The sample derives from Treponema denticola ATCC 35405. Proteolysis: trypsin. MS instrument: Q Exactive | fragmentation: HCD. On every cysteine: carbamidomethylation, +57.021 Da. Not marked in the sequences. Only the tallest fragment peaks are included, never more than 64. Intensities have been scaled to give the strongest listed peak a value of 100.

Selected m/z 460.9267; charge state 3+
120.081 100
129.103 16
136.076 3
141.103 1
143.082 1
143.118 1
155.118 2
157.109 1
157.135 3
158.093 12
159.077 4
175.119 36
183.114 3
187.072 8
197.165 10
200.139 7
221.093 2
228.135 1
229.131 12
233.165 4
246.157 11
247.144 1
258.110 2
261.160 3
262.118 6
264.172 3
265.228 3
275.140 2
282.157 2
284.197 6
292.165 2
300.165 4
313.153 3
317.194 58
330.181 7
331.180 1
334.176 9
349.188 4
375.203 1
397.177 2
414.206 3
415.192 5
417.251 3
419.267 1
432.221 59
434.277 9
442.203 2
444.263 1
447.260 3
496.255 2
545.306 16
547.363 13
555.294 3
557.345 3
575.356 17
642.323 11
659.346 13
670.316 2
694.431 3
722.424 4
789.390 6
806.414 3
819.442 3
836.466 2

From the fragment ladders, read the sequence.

The precursor, m/z 460.9267 with charge state 3+, has neutral mass 1379.758 Da.

y-ion series, C-terminus onward, starting at 19.018 (water plus a proton):
y1 175.119: +156.101 = R
y2 246.157: +71.038 = A
y3 317.194: +71.037 = A
y4 432.221: +115.027 = D
y5 545.306: +113.085 = L/I
y6 659.346: +114.040 = N
y7 806.414: +147.068 = F
From the final y ion to the whole peptide (MH+): 574.35 = residues not identified by this step

b-ion series, N-terminus onward, starting at 1.007 (a proton):
b2 292.165: +291.158 = maybe K + Y; order not shown
b3 349.188: +57.023 = G
b5 575.356: +226.168 = perhaps L/I + L/I
b6 722.424: +147.068 = F
b7 836.466: +114.042 = N

Putting the steps together: [291.158 Da]G[226.168 Da]FNLDAAR. This is not a full sequence. I and L are not distinguished.

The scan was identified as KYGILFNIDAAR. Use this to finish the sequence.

291.158 Da is KY, whose residues add up to 291.158.
226.168 Da is IL, whose residues add up to 226.168.
The peptide's calculated mass is 1379.756 Da.

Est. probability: 0.99
Identified fragments: 120.081 [imm(F)]; 136.076 [imm(Y)]; 143.082 [int(AA)]; 157.109 [y1-H2O]; 158.093 [y1-NH3]; 159.077 [int(DA-CO)]; 175.119 [y1]; 187.072 [int(DA)]; 200.139 [int(NI-CO)]; 221.093 [int(YG)]; 228.135 [int(NI)]; 229.131 [y2-NH3]; 233.165 [int(LF-CO)]; 246.157 [y2]; 258.110 [int(DAA)]; 261.160 [int(LF)]; 262.118 [int(FN)]; 264.172 [a2]; 275.140 [b2-NH3]; 284.197 [int(GIL)]; 292.165 [b2]; 300.165 [y3-NH3]; 317.194 [y3]; 330.181 [y6^2+]; 331.180 [b3-H2O]; 334.176 [int(YGI)]; 349.188 [b3]; 375.203 [int(LFN)]; 414.206 [y4-H2O]; 415.192 [y4-NH3]; 432.221 [y4]; 444.263 [b4-H2O]; 447.260 [int(YGIL)]; 545.306 [y5]; 547.363 [a5]; 557.345 [b5-H2O]; 575.356 [b5]; 642.323 [y6-NH3]; 659.346 [y6]; 694.431 [a6]; 722.424 [b6]; 789.390 [y7-NH3]; 806.414 [y7]; 819.442 [b7-NH3]; 836.466 [b7]